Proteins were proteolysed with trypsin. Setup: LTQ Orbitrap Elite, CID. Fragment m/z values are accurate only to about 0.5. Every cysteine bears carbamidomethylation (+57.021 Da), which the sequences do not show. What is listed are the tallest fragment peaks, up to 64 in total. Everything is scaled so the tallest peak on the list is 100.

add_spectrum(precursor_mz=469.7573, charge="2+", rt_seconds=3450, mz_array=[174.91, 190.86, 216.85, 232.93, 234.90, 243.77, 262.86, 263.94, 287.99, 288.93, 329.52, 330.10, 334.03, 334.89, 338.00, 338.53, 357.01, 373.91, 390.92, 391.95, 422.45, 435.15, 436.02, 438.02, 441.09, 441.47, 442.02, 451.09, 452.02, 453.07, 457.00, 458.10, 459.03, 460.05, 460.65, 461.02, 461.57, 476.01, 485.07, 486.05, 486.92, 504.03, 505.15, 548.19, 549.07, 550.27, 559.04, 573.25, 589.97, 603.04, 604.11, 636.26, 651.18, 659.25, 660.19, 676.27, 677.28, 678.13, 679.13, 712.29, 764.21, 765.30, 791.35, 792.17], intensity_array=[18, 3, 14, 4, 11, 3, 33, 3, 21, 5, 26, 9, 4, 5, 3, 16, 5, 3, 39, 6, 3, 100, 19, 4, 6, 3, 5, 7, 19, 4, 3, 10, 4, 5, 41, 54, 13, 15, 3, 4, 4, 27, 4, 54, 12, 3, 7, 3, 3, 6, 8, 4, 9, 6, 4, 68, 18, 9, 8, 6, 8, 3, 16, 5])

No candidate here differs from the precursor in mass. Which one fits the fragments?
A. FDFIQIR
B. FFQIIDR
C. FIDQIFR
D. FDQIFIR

Answer: D
Compare the matched b and y ions: 8 for A, 3 for B, 6 for C and 12 for D.

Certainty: 99%
Ions assigned: 435.15: y3, 676.27: y5, 461.02: parent-H2O(2+), 548.19: y4, 390.92: b3, 262.86: b2, 504.03: b4, 287.99: y2, 436.02: y3 iso1, 174.91: y1, 677.28: y5 iso1, 791.35: y6, 338.53: y5(2+), 549.07: y4 iso1, 234.90: a2, 651.18: b5, 764.21: b6, 659.25: y5-NH3, 391.95: b3 iso1, 792.17: y6 iso1, 505.15: b4 iso1, 486.05: b4-H2O, 373.91: b3-NH3, 765.30: b6 iso1